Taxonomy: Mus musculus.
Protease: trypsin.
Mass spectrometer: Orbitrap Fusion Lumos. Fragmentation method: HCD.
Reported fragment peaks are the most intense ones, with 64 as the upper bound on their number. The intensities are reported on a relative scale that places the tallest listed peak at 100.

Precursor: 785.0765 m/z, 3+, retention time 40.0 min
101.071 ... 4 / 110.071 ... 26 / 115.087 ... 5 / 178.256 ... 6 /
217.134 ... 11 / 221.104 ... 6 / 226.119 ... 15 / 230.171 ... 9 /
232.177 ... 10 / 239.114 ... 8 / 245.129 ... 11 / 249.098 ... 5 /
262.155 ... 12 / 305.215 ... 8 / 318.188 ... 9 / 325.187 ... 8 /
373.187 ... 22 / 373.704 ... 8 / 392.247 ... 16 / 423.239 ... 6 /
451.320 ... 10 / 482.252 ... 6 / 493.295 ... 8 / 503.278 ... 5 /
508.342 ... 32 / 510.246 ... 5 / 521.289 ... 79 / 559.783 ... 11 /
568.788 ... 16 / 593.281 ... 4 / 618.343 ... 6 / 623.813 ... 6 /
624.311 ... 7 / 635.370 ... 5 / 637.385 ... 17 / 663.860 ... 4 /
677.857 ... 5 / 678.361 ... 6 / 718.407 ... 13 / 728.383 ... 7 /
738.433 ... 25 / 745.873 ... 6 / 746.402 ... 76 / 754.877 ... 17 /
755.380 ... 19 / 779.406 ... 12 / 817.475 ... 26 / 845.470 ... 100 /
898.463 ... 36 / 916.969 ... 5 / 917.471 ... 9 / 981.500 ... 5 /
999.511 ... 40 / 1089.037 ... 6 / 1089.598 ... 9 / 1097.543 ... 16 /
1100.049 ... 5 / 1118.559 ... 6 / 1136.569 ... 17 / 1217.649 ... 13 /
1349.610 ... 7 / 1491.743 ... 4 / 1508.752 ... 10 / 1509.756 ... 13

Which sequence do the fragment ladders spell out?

Neutral precursor mass: 2352.208 Da, from m/z 785.0765 at charge 3+.

From a start of water plus a proton (19.018), the y ions read from the C-terminal end:
y1 451.320: +432.302 = K(+304.21)
y2 508.342: +57.022 = G
y3 637.385: +129.043 = E
y4 738.433: +101.048 = T
y5 898.463: +160.030 = C(+57.02)
y6 999.511: +101.048 = T
y7 1136.569: +137.058 = H
y(n) 1508.752: +372.183 = a gap (residues unknown)
Delta mass, final y ion to intact peptide (MH+): 844.46 = a gap (residues unknown)

Series: b; read from: N-terminus; start: a proton (1.007):
b1 392.247: +391.240 = S with the terminal +304.21
b2 521.289: +129.042 = E
b3 618.343: +97.054 = P
b4 746.402: +128.059 = Q
b5 845.470: +99.068 = V
b7 1089.598: +244.128 = a gap consistent with F + P, or L/I + M
b8 1217.649: +128.051 = Q

Result: [TMTpro]-SEPQV(244.128 Da)QHTC[Carbamidomethyl]TEGK[TMTpro], incomplete where a mass is shown.

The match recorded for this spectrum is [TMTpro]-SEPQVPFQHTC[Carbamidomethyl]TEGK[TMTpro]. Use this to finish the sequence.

PF accounts for the 244.128 gap (calc. 244.121).
Total: 2352.203 Da calculated, 2352.208 Da from the precursor.

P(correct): 0.99
Peak assignments:
| m/z | ion |
|---|---|
| 101.071 | immonium Q |
| 110.071 | immonium H |
| 217.134 | int(PF-28) |
| 221.104 | int(HT-18) |
| 226.119 | int(PQ) |
| 239.114 | int(HT) |
| 245.129 | int(PF) |
| 305.215 | whole tag |
| 325.187 | int(PQV) |
| 373.187 | int(PFQ) |
| 392.247 | b1 |
| 451.320 | y1 |
| 493.295 | a2 |
| 503.278 | b2-18 |
| 508.342 | y2 |
| 510.246 | int(PFQH) |
| 521.289 | b2 |
| 559.783 | y7-18^2 |
| 568.788 | y7^2 |
| 618.343 | b3 |
| 623.813 | y8-18^2 |
| 624.311 | y8-17^2 |
| 637.385 | y3 |
| 677.857 | b9^2 |
| 678.361 | b9^2 iso1 |
| 718.407 | a4 |
| 728.383 | b10^2 |
| 738.433 | y4 |
| 745.873 | y10-18^2 |
| 746.402 | b4 |
| 754.877 | y10^2 |
| 755.380 | y10^2 iso1 |
| 779.406 | parent-17^3 |
| 817.475 | a5 |
| 845.470 | b5 |
| 898.463 | y5 |
| 916.969 | y13^2 |
| 917.471 | y13^2 iso1 |
| 999.511 | y6 |
| 1089.598 | b7 |
| 1118.559 | y7-18 |
| 1136.569 | y7 |
| 1217.649 | b8 |
| 1508.752 | y10 |
| 1509.756 | y10 iso1 |